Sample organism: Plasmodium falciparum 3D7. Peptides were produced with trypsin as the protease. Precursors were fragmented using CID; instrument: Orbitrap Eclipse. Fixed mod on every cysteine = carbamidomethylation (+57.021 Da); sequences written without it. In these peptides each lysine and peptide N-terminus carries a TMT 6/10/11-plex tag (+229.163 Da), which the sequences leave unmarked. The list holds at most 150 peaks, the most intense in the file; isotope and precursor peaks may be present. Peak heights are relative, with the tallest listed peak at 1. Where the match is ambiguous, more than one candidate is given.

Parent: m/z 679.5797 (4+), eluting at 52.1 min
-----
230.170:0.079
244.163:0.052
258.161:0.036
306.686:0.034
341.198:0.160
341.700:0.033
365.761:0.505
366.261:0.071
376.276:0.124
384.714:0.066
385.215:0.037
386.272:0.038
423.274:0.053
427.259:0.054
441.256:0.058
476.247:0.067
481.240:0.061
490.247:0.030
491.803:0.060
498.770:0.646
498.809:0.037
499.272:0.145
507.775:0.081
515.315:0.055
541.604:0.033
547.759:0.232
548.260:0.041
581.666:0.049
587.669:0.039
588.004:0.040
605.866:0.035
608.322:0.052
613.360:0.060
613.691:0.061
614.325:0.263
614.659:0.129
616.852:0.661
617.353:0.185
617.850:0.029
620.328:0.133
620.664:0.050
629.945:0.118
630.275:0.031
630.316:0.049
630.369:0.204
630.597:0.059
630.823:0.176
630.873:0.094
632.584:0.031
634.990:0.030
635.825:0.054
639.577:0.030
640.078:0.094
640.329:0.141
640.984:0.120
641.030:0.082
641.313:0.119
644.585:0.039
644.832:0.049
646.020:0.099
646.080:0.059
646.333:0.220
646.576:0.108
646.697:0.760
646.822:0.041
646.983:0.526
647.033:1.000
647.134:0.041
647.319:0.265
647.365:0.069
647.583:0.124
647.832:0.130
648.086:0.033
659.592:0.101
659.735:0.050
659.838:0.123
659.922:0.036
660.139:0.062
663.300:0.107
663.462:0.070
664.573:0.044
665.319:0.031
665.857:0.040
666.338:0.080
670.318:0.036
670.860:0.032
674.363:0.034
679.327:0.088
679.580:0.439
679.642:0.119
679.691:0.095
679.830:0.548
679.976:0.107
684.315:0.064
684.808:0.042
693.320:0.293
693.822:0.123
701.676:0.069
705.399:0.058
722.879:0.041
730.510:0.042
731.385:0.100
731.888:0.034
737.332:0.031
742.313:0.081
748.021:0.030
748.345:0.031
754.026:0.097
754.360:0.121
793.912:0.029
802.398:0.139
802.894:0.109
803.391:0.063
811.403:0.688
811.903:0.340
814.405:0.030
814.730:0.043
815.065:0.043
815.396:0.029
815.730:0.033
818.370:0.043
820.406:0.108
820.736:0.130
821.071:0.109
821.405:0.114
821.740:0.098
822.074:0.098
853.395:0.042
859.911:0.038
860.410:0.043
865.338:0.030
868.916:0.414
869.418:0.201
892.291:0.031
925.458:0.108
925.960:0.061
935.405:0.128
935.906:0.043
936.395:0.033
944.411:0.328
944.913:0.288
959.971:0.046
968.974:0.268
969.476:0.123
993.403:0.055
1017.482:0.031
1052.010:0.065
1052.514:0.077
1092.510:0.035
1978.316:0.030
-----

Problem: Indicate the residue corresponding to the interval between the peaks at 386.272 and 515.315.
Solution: Spacing 129.043 -> glutamate (E), residue mass 129.043.

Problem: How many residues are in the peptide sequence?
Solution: Length: 18 residues.

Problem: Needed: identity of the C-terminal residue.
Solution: Residue: lysine (K).

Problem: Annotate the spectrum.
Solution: 376.276 y1 +K, 730.510 y4 +VVR, 365.761 y4 2+, 423.274 y5 2+ +D, 491.803 y6 2+ +H, 616.852 y8 2+ +SY, 674.363 y9 2+ +D, 731.385 y10 2+ +N, 811.403 y11 2+ +C, 868.916 y12 2+ +D, 925.458 y13 2+ +I, 968.974 y14 2+ +S, 386.272 b1 +R, 515.315 b2 +E, 258.161 b2 2+, 306.686 b3 2+ +P, 490.247 b6 2+ +S[+79.9663]SI, 547.759 b7 2+ +D, 742.313 b10 2+ +CND, 993.403 b14 2+, 665.857 y9-NH3 2+, 722.879 y10-NH3 2+, 802.398 y11-H2O 2+, 859.911 y12-H2O 2+, 959.971 y14-H2O 2+, 1052.010 y16-H3PO4 2+, 341.198 b4-H3PO4 2+, 384.714 b5-H3PO4 2+, 441.256 b6-H3PO4 2+, 481.240 b6-H2O 2+, 498.770 b7-H3PO4 2+, 693.320 b10-H3PO4 2+, 818.370 b12-H3PO4 2+, 944.411 b14-H3PO4 2+, 679.580 prec 4+, 230.170 cleaved tag, 341.700 b4-H3PO4 2+ iso1, 366.261 y4 2+ iso1, 385.215 b5-H3PO4 2+ iso1, 499.272 b7-H3PO4 2+ iso1, 548.260 b7 2+ iso1, 617.353 y8 2+ iso1, 617.850 y8 2+ iso2, 679.830 prec 4+ iso1, 693.822 b10-H3PO4 2+ iso1, 731.888 y10 2+ iso1, 802.894 y11-H2O 2+ iso1, 803.391 y11-H2O 2+ iso2, 811.903 y11 2+ iso1, 860.410 y12-H2O 2+ iso1, 869.418 y12 2+ iso1, 925.960 y13 2+ iso1, 944.913 b14-H3PO4 2+ iso1, 969.476 y14 2+ iso1, 1052.514 y16-H3PO4 2+ iso1

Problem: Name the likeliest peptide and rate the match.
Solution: REPS[+79.9663]SIDCNDSYHDVVRK
Assignment confidence: 95%
Competing matches: none close

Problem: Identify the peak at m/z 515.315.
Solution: It is b2 at m/z 515.315: the first 2 residues (RE), charge 1+.